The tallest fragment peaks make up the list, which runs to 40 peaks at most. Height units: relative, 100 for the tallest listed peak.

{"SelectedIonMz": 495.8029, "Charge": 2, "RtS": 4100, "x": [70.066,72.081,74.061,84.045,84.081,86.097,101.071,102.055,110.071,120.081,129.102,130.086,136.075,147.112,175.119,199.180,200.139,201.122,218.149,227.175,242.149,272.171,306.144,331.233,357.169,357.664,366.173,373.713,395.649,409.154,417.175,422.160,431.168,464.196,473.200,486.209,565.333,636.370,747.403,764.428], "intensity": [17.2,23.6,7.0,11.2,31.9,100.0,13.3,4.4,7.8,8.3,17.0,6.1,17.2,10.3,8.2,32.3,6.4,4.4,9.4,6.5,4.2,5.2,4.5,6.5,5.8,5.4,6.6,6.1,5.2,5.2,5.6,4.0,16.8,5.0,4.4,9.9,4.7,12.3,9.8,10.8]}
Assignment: LLQAAYLAK (firm)
Intensity explained: 66%
Bonds covered: 6 of 8
Observed mass: 989.591 Da
Stretches of unproven order: A5-Y6
Fragment ions:
- imm(L/I), 86.097
- a2, 199.180
- imm(K-17), 84.081
- imm(Y), 136.075
- y1-18, 129.102
- imm(Q), 101.071
- y6, 636.370
- imm(Q-17), 84.045
- y7, 764.428
- y1, 147.112
- y7-17, 747.403
- y2, 218.149
- b2, 227.175
- y3, 331.233
- y2-18, 200.139
- y1-17, 130.086
- y5, 565.333
- int(AAY), 306.144
- y2-17, 201.122
- int(LQ), 242.149

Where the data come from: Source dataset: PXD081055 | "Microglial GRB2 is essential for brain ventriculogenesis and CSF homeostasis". The specimen is from Mus musculus. Recorded for this sample: material: whole brain; genotype: microglia-specific Grb2 knockout (Cx3cr1-Cre Grb2 fl/fl); health: hydrocephalus. The proteins underwent trypsin digestion. MS2 spectra: HCD, acquired on Q Exactive Plus.